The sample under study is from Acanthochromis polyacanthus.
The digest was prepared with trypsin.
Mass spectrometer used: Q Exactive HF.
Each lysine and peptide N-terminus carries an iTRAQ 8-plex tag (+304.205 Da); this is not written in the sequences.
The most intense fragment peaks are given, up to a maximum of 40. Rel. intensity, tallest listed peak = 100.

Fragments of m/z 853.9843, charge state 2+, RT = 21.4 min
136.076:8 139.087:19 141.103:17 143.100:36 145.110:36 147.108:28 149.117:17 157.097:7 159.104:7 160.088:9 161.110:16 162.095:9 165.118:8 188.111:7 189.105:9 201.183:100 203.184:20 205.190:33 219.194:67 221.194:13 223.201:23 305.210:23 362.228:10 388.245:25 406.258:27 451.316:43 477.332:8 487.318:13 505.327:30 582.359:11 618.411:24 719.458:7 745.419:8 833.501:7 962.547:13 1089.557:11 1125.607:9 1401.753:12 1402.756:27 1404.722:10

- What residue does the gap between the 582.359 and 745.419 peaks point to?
  The observed gap, 163.060, agrees with the residue mass of tyrosine (Y), 163.063.

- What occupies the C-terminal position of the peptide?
  K (lysine).

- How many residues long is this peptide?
  The peptide has 9 residues.

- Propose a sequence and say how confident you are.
    TVITNEYMK: near certain

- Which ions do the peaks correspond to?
  451.316 → y1
582.359 → y2
745.419 → y3
1089.557 → y6
406.258 → b1
505.327 → b2
618.411 → b3
719.458 → b4
833.501 → b5
962.547 → b6
1125.607 → b7
487.318 → b2-H2O
477.332 → a2
136.076 → imm(Y)
305.210 → intact tag

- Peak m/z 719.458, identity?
  The m/z 719.458 peak is b4, meaning the first 4 residues (TVIT), charge 1+.

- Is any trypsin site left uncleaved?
  The peptide contains none.

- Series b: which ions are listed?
  b1, b2, b3, b4, b5, b6 and b7.